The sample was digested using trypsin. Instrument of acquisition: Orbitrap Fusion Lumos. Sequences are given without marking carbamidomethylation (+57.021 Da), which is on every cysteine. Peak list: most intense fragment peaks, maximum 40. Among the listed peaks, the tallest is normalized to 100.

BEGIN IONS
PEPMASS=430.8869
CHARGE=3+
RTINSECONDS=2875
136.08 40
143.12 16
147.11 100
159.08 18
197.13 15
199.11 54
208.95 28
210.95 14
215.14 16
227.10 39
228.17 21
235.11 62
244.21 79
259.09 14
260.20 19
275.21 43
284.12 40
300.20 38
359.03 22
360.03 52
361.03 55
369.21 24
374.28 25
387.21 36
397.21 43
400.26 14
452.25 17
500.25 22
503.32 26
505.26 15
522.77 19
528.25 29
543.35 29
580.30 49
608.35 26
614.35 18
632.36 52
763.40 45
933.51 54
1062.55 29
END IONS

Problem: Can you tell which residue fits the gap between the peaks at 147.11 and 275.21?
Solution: The separation is 128.10, consistent with lysine (K) at residue mass 128.09.

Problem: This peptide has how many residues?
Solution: 11 amino acid residues.

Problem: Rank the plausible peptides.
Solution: MPEGLMEEVKK
Posterior probability: 0.99

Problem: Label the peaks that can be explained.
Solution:
| m/z | ion |
|---|---|
| 147.11 | y1 |
| 275.21 | y2 |
| 284.12 | internal PEG |
| 374.28 | y3 |
| 387.21 | y10^3+ |
| 397.21 | internal PEGL |
| 500.25 | a5 |
| 503.32 | y4 |
| 522.77 | y9-H2O^2+ |
| 528.25 | b5 |
| 580.30 | y10^2+ |
| 614.35 | y5-H2O |
| 632.36 | y5 |
| 763.40 | y6 |
| 933.51 | y8 |
| 1062.55 | y9 |